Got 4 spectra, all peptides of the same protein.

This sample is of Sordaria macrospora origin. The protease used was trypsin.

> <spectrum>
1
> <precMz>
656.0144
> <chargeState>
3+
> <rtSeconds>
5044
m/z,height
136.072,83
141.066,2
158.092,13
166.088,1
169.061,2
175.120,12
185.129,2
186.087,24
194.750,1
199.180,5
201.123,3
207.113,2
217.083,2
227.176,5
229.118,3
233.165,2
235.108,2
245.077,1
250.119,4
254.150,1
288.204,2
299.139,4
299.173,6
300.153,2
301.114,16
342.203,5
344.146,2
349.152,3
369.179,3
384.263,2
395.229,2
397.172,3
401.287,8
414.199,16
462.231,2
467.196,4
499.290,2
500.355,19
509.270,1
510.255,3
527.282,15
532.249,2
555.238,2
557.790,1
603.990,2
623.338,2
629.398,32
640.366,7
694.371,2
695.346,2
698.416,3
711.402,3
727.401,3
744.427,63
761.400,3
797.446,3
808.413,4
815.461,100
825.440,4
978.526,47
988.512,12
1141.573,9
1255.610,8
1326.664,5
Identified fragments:
y1	175.120
y2	288.204
y3	401.287
y4	500.355
y5	629.398
y6	744.427
y7	815.461
y8	978.526
y9	1141.573
y11	1326.664
b2	186.087
b3	301.114
b4	414.199
b5	527.282
b6	640.366
b7	711.402
b8	825.440
b9	988.512
y3-NH3	384.263
y6-NH3	727.401
y7-H2O	797.446
b2-NH3	169.061
b4-NH3	397.172
b5-H2O	509.270
b5-NH3	510.255
b6-NH3	623.338
b7-NH3	694.371
b8-NH3	808.413
a2	158.092
a5	499.290
int LA	185.129
int LI-CO	199.180
int DL-CO	201.123
int YA-CO	207.113
int N[+0.9840]E-CO	217.083
int LI	227.176
int DL	229.118
int YA	235.108
int N[+0.9840]E	245.077
int LAN	299.173
int ADL	300.153
int DLI	342.203
int N[+0.9840]EV	344.146
int ANY	349.152
int LANY	462.231
Best hit: NADLILANYYAN[+0.9840]EVLLR
Probability: 99%

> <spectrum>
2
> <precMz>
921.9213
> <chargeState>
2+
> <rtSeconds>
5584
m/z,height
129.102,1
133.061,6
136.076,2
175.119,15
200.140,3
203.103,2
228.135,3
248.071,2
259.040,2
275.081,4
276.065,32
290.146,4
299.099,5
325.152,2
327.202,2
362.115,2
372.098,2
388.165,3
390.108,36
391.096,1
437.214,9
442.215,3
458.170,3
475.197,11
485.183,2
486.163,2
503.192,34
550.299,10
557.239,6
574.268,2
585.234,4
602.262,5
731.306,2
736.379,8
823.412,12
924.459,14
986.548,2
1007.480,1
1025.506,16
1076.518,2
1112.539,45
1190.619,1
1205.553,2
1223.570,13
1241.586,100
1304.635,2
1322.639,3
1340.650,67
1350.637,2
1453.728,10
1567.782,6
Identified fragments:
y1	175.119
y2	290.146
y3	437.214
y4	550.299
y5	736.379
y6	823.412
y7	924.459
y8	1025.506
y9	1112.539
y10	1241.586
y11	1340.650
y12	1453.728
y13	1567.782
b2	276.065
b3	390.108
b4	503.192
b5	602.262
b6	731.306
y10-H2O	1223.570
y11-H2O	1322.639
b3-H2O	372.098
b4-H2O	485.183
b4-NH3	486.163
b5-NH3	585.234
a2	248.071
a3	362.115
a4	475.197
a5	574.268
int NL-CO	200.140
int TT	203.103
int NL	228.135
int C[+57.0215]N	275.081
int NLV	327.202
int C[+57.0215]NL	388.165
Best hit: DC[+57.0215]NLVESTTSWLFDR
Probability: 99%

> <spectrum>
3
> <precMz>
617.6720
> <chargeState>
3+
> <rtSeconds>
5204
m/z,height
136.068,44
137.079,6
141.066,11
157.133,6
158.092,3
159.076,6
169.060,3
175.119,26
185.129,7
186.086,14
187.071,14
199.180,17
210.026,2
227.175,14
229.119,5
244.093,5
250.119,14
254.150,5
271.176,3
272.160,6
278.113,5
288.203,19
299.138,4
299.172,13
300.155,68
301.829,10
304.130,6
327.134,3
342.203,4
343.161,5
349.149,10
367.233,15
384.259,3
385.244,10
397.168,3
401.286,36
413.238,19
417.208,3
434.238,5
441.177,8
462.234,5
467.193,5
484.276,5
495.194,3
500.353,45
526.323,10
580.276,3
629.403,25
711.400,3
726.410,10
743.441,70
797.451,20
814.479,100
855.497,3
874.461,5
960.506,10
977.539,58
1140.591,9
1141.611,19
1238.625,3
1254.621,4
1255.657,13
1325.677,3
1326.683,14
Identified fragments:
y1	175.119
y2	288.203
y3	401.286
y4	500.353
y5	629.403
y6	743.441
y7	814.479
y8	977.539
y9	1140.591
y11	1325.677
b2	187.071
b3	300.155
b4	413.238
b5	526.323
b7	711.400
b8	874.461
y1-NH3	158.092
y2-NH3	271.176
y3-NH3	384.259
y6-NH3	726.410
y7-NH3	797.451
y8-NH3	960.506
b2-H2O	169.060
a2	159.076
a3	272.160
a4	385.244
int LA-CO	157.133
int LA	185.129
int AN	186.086
int LI-CO	199.180
int LI	227.175
int DL	229.119
int NE	244.093
int NY-CO	250.119
int NY	278.113
int YY-CO	299.138
int LAN	299.172
int YY	327.134
int DLI	342.203
int NEV	343.161
int ANY	349.149
int NYY	441.177
int LANY	462.234
Best hit: ADLILANYYANEVLLR
Probability: 99%

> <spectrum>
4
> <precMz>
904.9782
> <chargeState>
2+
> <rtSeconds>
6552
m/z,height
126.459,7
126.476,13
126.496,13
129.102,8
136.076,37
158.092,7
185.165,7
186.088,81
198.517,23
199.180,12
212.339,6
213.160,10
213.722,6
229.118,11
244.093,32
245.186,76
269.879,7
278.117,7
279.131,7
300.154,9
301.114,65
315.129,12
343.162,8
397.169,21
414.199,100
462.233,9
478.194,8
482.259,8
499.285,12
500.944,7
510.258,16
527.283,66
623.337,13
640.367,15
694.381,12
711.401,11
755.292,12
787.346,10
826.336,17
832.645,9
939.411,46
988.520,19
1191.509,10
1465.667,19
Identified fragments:
y2	245.186
b2	186.088
b3	301.114
b4	414.199
b5	527.283
b6	640.367
b7	711.401
b9	988.520
b4-NH3	397.169
b5-NH3	510.258
b6-NH3	623.337
b7-NH3	694.381
a2	158.092
a5	499.285
int VL-CO	185.165
int VL	213.160
int DL	229.118
int NE	244.093
int ADL	300.154
int ANE	315.129
int NEV	343.162
int LANY	462.233
int YANE	478.194
immonium Y	136.076
Best hit: NADLILANYYANEVLL
Probability: 99%

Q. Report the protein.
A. Curved DNA-binding protein (SMACR_01860, A0A8S8ZYR5).

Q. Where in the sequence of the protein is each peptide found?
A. NADLILANYYANEVLL (145-160), NADLILANYYANEVLLR (145-161), ADLILANYYANEVLLR (146-161), DCNLVESTTSWLFDR (203-217).

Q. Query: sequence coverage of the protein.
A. 32 of 410 residues covered (8%).